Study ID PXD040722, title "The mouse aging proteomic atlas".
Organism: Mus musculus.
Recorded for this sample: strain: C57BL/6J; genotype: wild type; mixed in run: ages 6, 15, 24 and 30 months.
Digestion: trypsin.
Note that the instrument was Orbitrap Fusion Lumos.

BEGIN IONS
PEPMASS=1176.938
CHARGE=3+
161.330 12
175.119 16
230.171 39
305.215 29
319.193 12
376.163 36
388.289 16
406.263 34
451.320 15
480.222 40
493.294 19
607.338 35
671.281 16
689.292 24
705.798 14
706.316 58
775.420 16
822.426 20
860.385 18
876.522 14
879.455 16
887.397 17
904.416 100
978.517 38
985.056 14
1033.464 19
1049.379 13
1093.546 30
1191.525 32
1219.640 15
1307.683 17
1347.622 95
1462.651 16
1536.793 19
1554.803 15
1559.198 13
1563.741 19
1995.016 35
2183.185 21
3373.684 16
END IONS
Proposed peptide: (tmtpro)-TSNTNGVDTILDK(tmtpro)VDGVSAEPTPESW(diox)R
Match confidence: 90%
Explained intensity: 66%; Bonds covered: 16 of 26; Organism: Mus musculus
Annotated peaks:
175.119: y(1)+
305.215: whole tag
376.163: y(2)-NH3+
406.263: b(1)+
480.222: y(3)+
493.294: b(2)+
607.338: b(3)+
689.292: y(5)-NH3+
706.316: y(5)+
822.426: b(5)+
879.455: b(6)+
887.397: y(7)-NH3+
904.416: y(7)+
978.517: b(7)+
1033.464: y(8)+
1093.546: b(8)+
1191.525: y(10)+
1307.683: b(10)+
1347.622: y(12)+
1462.651: y(13)+